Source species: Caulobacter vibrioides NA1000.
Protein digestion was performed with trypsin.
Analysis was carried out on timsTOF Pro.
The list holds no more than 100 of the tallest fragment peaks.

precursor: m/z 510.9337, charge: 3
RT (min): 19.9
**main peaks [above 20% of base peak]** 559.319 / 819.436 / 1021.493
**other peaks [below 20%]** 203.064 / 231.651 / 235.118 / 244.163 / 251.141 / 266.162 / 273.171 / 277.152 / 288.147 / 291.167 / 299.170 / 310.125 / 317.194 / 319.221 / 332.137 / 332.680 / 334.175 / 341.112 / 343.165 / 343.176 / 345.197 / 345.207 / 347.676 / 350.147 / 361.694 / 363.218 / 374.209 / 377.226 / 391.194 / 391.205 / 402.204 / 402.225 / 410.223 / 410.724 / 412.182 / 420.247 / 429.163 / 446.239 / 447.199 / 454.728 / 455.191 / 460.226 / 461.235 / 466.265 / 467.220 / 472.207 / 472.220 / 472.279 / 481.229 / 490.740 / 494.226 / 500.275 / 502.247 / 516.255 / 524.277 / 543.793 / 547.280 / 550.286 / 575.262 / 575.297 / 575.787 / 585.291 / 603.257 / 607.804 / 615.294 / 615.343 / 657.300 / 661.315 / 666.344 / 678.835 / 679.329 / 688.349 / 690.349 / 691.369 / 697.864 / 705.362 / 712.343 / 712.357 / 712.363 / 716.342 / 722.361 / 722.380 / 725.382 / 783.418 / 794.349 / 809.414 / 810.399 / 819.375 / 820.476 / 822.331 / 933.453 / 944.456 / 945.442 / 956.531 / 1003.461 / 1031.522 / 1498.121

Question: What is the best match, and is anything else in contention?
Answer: HKPHPDPYLEAAR (prob. 0.99)

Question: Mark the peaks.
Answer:
y3 317.194
y4 446.239
y5 559.319
y6 722.380
y6²⁺ 361.694
y7 819.436
y7²⁺ 410.223
y9 1031.522
y9²⁺ 516.255
b2 266.162
b3 363.218
b4 500.275
b5²⁺ 299.170
b6 712.357
b7 809.414
b10²⁺ 607.804
b12²⁺ 678.835
y6-NH3 705.362
y10-H2O²⁺ 575.787
y12-H2O²⁺ 688.349
b3-H2O 345.207
b6-H2O²⁺ 347.676
a4 472.279
int(HPD) 350.147
int(PYL) 374.209
int(PHPD) 447.199
Probably mixed in: ARDEMLMR/2 at m/z 511.25, with b3 343.176, b4 472.220, y4 550.286, b5 603.257, y5 679.329, b6 716.342